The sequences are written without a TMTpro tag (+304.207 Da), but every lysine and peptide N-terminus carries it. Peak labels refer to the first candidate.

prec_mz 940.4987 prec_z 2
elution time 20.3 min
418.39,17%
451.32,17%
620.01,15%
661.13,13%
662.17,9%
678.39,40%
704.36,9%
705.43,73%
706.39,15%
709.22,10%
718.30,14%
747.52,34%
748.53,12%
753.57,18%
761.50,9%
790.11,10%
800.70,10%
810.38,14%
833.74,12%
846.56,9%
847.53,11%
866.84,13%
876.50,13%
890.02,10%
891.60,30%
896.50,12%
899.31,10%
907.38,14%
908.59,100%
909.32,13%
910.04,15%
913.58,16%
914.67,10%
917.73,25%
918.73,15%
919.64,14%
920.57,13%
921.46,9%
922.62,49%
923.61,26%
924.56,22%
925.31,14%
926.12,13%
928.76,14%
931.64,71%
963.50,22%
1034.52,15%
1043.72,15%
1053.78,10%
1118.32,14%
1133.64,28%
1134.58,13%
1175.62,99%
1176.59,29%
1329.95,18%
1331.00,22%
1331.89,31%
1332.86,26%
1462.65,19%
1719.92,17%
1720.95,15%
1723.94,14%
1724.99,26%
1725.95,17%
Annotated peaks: [(418.39, "b1"), (705.43, "b4"), (706.39, "b4 13C"), (747.52, "y7"), (748.53, "y7 13C"), (876.50, "y8"), (931.64, "precursor-H2O++"), (963.50, "y9"), (1133.64, "b8"), (1134.58, "b8 13C"), (1175.62, "y11"), (1176.59, "y11 13C"), (1462.65, "y14")]
Shortlist: {"LTADPDSEVATTSLR": "high, 90%"}
Molecular formula: C73[13C]7H135N19[15N]2O30 | Calculated mass: 1878.9859 Da | Error: -1.6 ppm | Share of listed intensity explained: 33% | Backbone bonds with an ion: 5 of 14 | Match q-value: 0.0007 | Protein: E3 SUMO-protein ligase PIAS3 (PIAS3, Q9Y6X2) | Position in protein: 308-322 | Measured neutral mass: 1878.983 Da | Stretches of unproven order: T2-D4, P5-D6, V9-R15

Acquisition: The sample was taken from Homo sapiens. The sample: strain: HEK293T; material: cultured cells; extract: AHA-labelled newly synthesized proteins, streptavidin enrichment. The protein sample was treated with trypsin for digestion. The measurements used Orbitrap Fusion Lumos as the mass spectrometer and CID for fragmentation. Fragment m/z values are accurate only to about 0.5.